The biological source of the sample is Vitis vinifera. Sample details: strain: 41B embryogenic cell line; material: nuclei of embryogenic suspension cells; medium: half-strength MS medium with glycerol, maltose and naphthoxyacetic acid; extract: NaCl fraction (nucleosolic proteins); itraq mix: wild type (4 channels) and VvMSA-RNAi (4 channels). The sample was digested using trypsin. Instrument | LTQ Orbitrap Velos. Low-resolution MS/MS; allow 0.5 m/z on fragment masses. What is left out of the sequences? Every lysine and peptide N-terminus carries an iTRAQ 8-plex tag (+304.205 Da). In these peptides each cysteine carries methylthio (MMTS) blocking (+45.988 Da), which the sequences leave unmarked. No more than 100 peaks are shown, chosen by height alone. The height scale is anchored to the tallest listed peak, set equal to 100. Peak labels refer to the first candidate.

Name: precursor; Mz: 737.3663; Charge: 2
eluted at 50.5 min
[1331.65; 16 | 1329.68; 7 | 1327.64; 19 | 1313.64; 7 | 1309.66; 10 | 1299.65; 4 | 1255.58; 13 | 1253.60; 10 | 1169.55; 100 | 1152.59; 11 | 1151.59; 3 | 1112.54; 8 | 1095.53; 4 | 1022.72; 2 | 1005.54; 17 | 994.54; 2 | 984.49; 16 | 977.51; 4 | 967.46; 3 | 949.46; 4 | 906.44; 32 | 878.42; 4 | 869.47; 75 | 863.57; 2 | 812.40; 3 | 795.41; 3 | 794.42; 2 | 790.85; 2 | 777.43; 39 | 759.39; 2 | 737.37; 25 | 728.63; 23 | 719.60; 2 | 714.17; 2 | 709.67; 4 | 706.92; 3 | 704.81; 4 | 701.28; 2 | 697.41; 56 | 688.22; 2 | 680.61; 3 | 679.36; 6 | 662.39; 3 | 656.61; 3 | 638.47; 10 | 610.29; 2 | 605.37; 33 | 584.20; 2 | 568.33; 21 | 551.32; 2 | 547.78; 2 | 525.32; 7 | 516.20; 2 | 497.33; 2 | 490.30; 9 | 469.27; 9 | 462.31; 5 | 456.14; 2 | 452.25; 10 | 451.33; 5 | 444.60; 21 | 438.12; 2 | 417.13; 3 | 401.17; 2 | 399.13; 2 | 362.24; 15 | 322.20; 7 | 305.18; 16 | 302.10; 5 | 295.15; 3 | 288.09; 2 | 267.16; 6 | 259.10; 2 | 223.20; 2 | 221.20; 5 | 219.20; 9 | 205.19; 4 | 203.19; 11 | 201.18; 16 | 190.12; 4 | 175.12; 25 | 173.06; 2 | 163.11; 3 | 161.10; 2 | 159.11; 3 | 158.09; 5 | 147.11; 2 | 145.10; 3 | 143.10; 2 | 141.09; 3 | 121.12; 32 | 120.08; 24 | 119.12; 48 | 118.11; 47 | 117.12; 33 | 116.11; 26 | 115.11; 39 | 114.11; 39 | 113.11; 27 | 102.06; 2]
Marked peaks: {"175.12": "y(1)+ +R", "322.20": "y(2)+ +F", "469.27": "y(3)+ +F", "568.33": "y(4)+ +V", "697.41": "y(5)+ +E", "812.40": "y(6)+ +N(deam)", "869.47": "y(7)+ +G", "984.49": "y(8)+ +D", "1112.54": "y(9)+ +Q", "362.24": "b(1)+ +G", "490.30": "b(2)+ +Q", "605.37": "b(3)+ +D", "662.39": "b(4)+ +G", "777.43": "b(5)+ +N(deam)", "906.44": "b(6)+ +E", "1005.54": "b(7)+ +V", "1152.59": "b(8)+ +F", "1299.65": "b(9)+ +F", "158.09": "y(1)-NH3+", "305.18": "y(2)-NH3+", "451.33": "y(3)-H2O+", "452.25": "y(3)-NH3+", "551.32": "y(4)-NH3+", "679.36": "y(5)-H2O+", "794.42": "y(6)-H2O+", "795.41": "y(6)-NH3+", "967.46": "y(8)-NH3+", "1095.53": "y(9)-NH3+", "759.39": "b(5)-H2O+", "462.31": "a(2)+", "878.42": "a(6)+", "977.51": "a(7)+", "728.63": "p-H2O++"}
Peptide call: GQDGN(deam)EVFFR
ID confidence: firm
Alternative assignments: none close
Mods: deamidation on N5
Mass error: -1.5 ppm